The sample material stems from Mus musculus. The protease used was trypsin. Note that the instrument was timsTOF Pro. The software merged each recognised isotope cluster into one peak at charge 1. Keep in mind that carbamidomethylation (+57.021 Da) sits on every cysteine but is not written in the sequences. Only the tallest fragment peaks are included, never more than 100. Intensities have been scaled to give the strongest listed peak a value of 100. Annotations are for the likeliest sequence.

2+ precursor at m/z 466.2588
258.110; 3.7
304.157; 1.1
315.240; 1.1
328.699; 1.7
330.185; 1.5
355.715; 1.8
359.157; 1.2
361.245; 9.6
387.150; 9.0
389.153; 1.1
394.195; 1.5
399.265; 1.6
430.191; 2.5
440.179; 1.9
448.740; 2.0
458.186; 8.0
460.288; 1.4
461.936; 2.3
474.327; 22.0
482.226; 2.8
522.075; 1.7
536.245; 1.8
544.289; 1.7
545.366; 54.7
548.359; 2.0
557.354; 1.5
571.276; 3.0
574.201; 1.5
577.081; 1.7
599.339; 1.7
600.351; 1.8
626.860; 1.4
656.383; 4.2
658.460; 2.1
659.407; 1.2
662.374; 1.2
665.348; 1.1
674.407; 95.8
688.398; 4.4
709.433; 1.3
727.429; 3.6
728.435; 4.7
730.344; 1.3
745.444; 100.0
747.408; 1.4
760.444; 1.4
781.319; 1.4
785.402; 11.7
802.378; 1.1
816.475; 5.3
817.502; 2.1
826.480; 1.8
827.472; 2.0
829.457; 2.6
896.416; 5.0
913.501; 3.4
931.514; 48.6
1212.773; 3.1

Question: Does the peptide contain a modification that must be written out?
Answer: Yes, modified as follows: hydroxyisobutyrylation on K7.

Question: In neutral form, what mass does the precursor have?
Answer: 930.503 Da, from (m/z − 1.00728) × 2.

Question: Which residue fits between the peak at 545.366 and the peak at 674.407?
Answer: The interval measures 129.041 and matches glutamate (E), residue mass 129.043.

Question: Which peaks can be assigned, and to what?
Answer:
258.110  b(3)
328.699  y(5)-H2O++
359.157  a(4)
361.245  y(2)
387.150  b(4)
430.191  a(5)
440.179  b(5)-H2O
458.186  b(5)
474.327  y(3)
545.366  y(4)
571.276  b(6)
674.407  y(5)
727.429  y(6)-H2O
745.444  y(6)
785.402  b(7)
816.475  y(7)
931.514  p

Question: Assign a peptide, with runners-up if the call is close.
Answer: DAAEAIK[+86.0368]K (0.85)